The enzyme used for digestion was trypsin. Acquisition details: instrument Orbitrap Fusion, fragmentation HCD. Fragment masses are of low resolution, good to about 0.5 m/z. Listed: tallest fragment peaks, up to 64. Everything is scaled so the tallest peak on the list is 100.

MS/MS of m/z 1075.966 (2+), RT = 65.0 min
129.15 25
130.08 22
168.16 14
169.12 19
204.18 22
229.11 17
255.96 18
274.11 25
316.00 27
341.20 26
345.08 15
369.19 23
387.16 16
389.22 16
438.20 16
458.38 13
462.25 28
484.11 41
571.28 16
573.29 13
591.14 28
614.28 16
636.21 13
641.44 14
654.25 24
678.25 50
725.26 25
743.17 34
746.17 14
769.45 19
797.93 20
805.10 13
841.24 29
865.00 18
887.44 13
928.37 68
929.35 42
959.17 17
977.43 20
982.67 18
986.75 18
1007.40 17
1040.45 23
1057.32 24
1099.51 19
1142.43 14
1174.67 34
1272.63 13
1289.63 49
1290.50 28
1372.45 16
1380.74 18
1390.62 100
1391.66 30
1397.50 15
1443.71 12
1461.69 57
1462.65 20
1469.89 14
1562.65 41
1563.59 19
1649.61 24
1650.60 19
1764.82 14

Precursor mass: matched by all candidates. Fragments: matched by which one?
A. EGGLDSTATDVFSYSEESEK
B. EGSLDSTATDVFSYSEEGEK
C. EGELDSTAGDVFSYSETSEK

Candidate B, EGSLDSTATDVFSYSEEGEK.

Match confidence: 99%
Matched peaks: y1-H2O at 129.15, b2-H2O at 169.12, b3 at 274.11, b4-H2O at 369.19, b4 at 387.16, y4 at 462.25, b5-H2O at 484.11, b6-H2O at 571.28, y5-H2O at 573.29, y5 at 591.14, y6 at 678.25, b8-H2O at 743.17, y7 at 841.24, y8 at 928.37, y8 M+1 at 929.35, b10 at 977.43, y10 at 1174.67, y11 at 1289.63, y11 M+1 at 1290.50, y12 at 1390.62, y12 M+1 at 1391.66, y13-H2O at 1443.71, y13 at 1461.69, y13 M+1 at 1462.65, y14 at 1562.65, y14 M+1 at 1563.59, y15 at 1649.61, y15 M+1 at 1650.60, y16 at 1764.82